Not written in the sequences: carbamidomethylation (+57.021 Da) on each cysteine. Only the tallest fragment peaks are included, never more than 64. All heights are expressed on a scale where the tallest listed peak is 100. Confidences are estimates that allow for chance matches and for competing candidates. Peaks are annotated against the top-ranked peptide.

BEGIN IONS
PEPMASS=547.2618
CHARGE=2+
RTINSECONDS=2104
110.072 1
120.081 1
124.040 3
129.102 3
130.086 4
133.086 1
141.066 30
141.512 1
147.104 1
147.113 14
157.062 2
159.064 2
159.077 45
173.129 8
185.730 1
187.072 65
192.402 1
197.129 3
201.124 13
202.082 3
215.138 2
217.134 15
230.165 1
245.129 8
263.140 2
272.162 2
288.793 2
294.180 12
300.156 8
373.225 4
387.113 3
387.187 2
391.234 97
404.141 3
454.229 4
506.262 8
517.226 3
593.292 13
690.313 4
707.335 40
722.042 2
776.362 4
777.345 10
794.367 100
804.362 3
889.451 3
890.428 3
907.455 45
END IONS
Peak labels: y1 (147.11) | y2 (294.18) | y3 (391.23) | y4 (506.26) | y5 (593.29) | y6 (707.34) | y7 (794.37) | y8 (907.46) | y8^2 (454.23) | b2 (187.07) | b3 (300.16) | b4 (387.19) | y1-H2O (129.10) | y1-NH3 (130.09) | y3-H2O (373.23) | y6-NH3 (690.31) | y7-H2O (776.36) | y7-NH3 (777.35) | y8-NH3 (890.43) | a2 (159.08) | a3 (272.16) | LS-CO internal (173.13) | LS internal (201.12) | SN internal (202.08) | PF-CO internal (217.13) | PF internal (245.13) | SNSD internal (404.14) | Imm-F (120.08)
What it could be:
* GELSNSDPFK: near certain
Modified residues: none
Chemical formula: C47H72N12O18
Monoisotopic mass: 1092.5088 Da
Intensity explained: 89%
Cleavages seen: 8 of 9
Protein: Ataxin-7-like protein 3 (ATXN7L3, Q14CW9)
Position in protein: 175-184
Organism: Homo sapiens
Stretches of unproven order: G1-E2

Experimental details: Species: Homo sapiens. Frag. method: HCD.